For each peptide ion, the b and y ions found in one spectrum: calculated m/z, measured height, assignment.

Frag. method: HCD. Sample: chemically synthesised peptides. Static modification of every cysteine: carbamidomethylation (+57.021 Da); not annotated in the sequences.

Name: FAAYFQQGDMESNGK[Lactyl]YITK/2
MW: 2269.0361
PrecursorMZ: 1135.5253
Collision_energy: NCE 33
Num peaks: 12
147.113 167 y1
219.113 863 b2
248.160 444 y2
290.150 999 b3
361.245 232 y3
453.213 209 b4
524.308 351 y4
600.282 85 b5
724.424 120 y5
728.340 50 b6
781.445 746 y6
856.399 39 b7

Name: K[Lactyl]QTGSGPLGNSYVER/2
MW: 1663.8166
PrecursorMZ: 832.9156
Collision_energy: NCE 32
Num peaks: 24
175.119 375 y1
304.162 115 y2
329.182 913 b2
430.230 202 b3
469.241 13 y8++
487.251 16 b4
517.767 73 y9++
546.278 278 y10++
566.293 140 y4
574.283 36 b5
631.305 79 b6
653.325 88 y5
668.828 31 y13++
767.368 108 y6
824.390 597 y7
841.441 20 b8
937.474 58 y8
1034.526 511 y9
1091.548 663 y10
1099.538 42 b11
1235.601 659 y12
1262.601 305 b12
1336.649 999 y13
1464.708 9 y14

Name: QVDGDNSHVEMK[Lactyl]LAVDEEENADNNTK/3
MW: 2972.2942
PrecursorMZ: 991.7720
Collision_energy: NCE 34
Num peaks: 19
147.113 192 y1
181.605 471 y3++
228.134 223 b2
248.160 145 y2
362.203 225 y3
476.246 482 y4
591.273 386 y5
662.310 316 y6
689.292 115 y12++
706.809 116 b12++
776.353 356 y7
905.396 167 y8
1034.438 262 y9
1163.481 198 y10
1212.495 999 b11
1278.508 460 y11
1377.576 292 y12
1412.611 158 b12
1448.614 220 y13